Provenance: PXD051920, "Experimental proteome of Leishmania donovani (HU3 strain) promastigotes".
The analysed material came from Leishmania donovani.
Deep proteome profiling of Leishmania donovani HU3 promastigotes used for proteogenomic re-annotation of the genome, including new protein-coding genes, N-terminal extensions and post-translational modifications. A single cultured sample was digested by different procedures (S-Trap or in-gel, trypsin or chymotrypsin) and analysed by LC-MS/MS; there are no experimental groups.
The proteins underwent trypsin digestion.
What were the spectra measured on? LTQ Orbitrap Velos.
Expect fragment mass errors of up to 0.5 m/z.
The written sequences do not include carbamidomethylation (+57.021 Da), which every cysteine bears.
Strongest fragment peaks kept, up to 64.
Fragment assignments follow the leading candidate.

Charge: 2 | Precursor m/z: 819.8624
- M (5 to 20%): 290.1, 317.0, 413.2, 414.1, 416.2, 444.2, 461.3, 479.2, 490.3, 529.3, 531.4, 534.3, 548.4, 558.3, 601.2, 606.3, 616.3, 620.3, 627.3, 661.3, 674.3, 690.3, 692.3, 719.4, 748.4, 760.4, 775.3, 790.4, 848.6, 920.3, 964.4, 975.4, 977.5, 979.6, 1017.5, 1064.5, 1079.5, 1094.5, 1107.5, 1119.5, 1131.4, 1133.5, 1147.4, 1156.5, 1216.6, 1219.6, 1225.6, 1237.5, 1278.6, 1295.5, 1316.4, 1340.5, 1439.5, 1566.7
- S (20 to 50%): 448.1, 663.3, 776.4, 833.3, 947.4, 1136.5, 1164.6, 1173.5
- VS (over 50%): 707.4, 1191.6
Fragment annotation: 548.4 = y(4) | 719.4 = y(6) +NG | 833.3 = y(7) +N | 947.4 = y(8) +N | 1094.5 = y(9) +F | 1191.6 = y(10) +P | 448.1 = b(4) | 692.3 = b(6) +PF | 920.3 = b(8) +NN | 416.2 = y(3)-H2O | 531.4 = y(4)-NH3 | 674.3 = b(6)-H2O
Putative peptide: MSNDPFNNNGNWTK
Confidence: strong, 90%
Other possibilities: none close
Monoisotopic mass: 1637.6893 Da | Precursor mass error: +12.8 ppm | Explained intensity: 27% | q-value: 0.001 | Precursor neutral mass: 1637.710 Da